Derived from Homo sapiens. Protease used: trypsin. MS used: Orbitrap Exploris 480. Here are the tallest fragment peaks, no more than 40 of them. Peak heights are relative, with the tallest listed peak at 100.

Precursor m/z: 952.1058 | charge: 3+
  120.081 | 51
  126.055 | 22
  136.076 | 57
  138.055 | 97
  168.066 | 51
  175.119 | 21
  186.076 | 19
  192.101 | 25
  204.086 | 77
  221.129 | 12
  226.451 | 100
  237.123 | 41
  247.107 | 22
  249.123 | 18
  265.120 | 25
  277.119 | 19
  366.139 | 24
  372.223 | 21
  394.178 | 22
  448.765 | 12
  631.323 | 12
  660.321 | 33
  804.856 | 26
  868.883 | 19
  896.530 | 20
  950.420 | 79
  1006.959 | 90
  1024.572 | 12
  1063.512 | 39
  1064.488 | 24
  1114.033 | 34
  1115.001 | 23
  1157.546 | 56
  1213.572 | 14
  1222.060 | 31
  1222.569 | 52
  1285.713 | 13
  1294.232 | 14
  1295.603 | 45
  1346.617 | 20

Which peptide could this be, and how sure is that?
YTFESTIIYQC[+57.0215]EPGYELEGNRER
Certainty: 99%

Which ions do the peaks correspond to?
175.119 -> y1, 631.323 -> y5, 1222.569 -> y10, 660.321 -> y11^2+, 804.856 -> y13^2+, 868.883 -> y14^2+, 950.420 -> y15^2+, 1006.959 -> y16^2+, 1063.512 -> y17^2+, 1114.033 -> y18^2+, 1157.546 -> y19^2+, 1222.060 -> y20^2+, 1295.603 -> y21^2+, 265.120 -> b2, 1213.572 -> y20-17^2+, 247.107 -> b2-18, 394.178 -> b3-18, 237.123 -> a2, 221.129 -> TF-28 internal, 249.123 -> TF internal, 277.119 -> FE internal, 120.081 -> immonium F, 136.076 -> immonium Y

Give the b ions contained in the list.
b2.

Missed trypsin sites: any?
Yes, 1; the enzyme did not cut after R21.

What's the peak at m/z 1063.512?
The ion observed at m/z 1063.512 is y17^2+. It represents the last 17 residues (IIYQCEPGYELEGNRER), charge 2+.

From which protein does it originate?
Sushi, von Willebrand factor type A, EGF and pentraxin domain-containing protein 1 (SVEP1, Q4LDE5), residues 3257 to 3279.